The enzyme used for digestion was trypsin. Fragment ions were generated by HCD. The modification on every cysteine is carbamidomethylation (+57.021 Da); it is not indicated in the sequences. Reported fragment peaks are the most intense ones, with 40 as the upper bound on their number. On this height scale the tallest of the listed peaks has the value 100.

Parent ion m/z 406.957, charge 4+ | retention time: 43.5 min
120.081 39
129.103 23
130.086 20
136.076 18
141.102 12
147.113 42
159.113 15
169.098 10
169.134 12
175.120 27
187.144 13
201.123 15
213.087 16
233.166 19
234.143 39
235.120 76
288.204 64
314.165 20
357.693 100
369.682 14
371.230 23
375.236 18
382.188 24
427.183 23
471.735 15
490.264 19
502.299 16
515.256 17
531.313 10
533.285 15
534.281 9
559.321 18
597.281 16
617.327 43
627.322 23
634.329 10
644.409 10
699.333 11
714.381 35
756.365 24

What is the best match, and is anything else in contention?
PHFITSSVEHDSIR (confident)

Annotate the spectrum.
120.081: immonium F
175.120: y1
235.120: b2
288.204: y2
314.165: y5²⁺
369.682: y6-H2O²⁺
375.236: y3
382.188: b3
471.735: y8²⁺
490.264: y4
515.256: y9²⁺
627.322: y5
756.365: y6

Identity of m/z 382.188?
m/z 382.188 = b3; the first 3 residues (PHF), charge 1+.

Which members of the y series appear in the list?
y1, y2, y3, y4, y5, y6, y8 and y9.